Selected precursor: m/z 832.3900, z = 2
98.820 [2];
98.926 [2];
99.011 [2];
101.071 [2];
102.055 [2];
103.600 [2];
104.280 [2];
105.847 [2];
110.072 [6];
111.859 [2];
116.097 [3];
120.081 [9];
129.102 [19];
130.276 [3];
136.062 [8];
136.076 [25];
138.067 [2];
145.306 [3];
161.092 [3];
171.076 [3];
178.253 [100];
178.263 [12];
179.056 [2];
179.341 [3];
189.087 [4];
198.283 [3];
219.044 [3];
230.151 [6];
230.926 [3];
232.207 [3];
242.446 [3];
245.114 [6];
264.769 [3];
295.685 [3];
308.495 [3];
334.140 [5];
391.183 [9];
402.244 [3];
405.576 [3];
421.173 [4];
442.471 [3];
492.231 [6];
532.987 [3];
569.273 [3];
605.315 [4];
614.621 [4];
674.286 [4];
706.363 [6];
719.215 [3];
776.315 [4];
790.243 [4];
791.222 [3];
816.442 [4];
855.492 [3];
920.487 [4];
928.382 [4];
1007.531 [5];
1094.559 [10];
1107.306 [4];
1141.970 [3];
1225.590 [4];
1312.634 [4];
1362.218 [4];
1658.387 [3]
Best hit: STYSMSSTLTLTKDE
Assignment confidence: 99%
Other possibilities: none found
Modifications: none; Formula: C69H114N16O29S; Theoretical neutral mass: 1662.7658 Da; Explained intensity: 26%; Backbone bonds with an ion: 10 of 14; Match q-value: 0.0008
What each peak is:
102.055  Imm-E
136.076  Imm-Y
161.092  a2
171.076  b2-18
189.087  b2
334.140  b3-18
391.183  y3
421.173  b4-18
492.231  y4
605.315  y5
706.363  y6
920.487  y8
1007.531  y9
1094.559  y10
1225.590  y11
1312.634  y12

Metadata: The biological source of the sample is Homo sapiens. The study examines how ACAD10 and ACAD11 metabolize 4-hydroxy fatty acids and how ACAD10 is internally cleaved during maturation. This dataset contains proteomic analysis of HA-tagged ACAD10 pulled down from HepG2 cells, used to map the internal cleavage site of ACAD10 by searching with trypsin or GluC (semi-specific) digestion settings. The sample: material: cell lysate affinity pull-down; extract: anti-HA pull-down. Proteolysis was carried out with Glu-C. Precursors were fragmented using HCD; instrument: Orbitrap Fusion Lumos.